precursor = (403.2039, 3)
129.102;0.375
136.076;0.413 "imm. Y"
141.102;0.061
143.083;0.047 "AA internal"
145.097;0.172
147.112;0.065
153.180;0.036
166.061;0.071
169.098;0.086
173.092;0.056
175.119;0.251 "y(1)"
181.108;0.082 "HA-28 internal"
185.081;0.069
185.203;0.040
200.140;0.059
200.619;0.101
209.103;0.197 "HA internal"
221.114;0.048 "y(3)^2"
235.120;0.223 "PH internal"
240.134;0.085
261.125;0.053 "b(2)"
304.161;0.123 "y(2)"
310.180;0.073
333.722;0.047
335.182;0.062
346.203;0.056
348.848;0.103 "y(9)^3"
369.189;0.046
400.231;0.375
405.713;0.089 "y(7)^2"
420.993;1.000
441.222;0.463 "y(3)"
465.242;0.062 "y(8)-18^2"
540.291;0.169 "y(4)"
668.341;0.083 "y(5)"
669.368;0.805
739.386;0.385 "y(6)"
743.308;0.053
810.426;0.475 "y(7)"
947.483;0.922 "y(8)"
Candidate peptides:
1. YPHAAQVHER (prob. 99%)
Modifications: none
Molecular formula: C53H78N18O15
Precursor mass error: +0.4 ppm
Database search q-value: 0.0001
Precursor neutral mass: 1206.590 Da
Order not shown by the fragments: none

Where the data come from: The study's record names Spodoptera frugiperda and Trichoplusia ni. Recorded for this sample: strain: High Five; material: cells; extract: tryptic peptides, high pH reversed-phase prefractionated; method: MaxQuant Andromeda peak list, HCD FTMS. The enzyme used for digestion was trypsin. Fragment m/z values are singly charged equivalents where a charge could be assigned, and as recorded otherwise.